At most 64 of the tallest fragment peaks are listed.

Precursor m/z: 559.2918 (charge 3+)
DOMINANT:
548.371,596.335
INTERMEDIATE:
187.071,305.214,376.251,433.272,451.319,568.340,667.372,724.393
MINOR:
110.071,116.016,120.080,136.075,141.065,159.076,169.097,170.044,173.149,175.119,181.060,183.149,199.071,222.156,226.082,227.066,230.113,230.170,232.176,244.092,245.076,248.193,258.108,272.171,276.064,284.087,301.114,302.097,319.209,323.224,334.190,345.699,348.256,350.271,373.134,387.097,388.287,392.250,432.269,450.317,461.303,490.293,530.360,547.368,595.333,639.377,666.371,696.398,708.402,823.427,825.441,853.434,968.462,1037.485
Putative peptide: [+304.2071]-AGYAGEDC[+57.0215]PK[+304.2071] [99%]
Formula: C60[13C]14H116N14[15N]4O23S
Calculated mass: 1674.8533 Da
Precursor error: +0.2 ppm
Matched intensity: 84%
Backbone bonds with an ion: 9 of 9
Observed mass: 1674.854 Da
Residues whose order the peaks leave open: none
Ion assignments:
- 136.075: Imm-Y
- 159.076: GE-CO internal
- 187.071: GE internal
- 227.066: ED-H2O internal
- 245.076: ED internal
- 258.108: AGE internal
- 276.064: DC[+57.0215] internal
- 284.087: GED-H2O internal
- 302.097: GED internal
- 305.214: intact tag
- 348.256: a1
- 373.134: AGED internal
- 376.251: b1
- 433.272: b2
- 451.319: y1
- 530.360: y2-H2O
- 548.371: y2
- 568.340: a3
- 596.335: b3
- 639.377: a4
- 667.372: b4
- 696.398: a5
- 708.402: y3
- 724.393: b5
- 823.427: y4
- 825.441: a6
- 853.434: b6
- 968.462: b7

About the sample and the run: The sample was taken from Mus musculus. Digestion enzyme: trypsin. These spectra were measured on Orbitrap Fusion Lumos.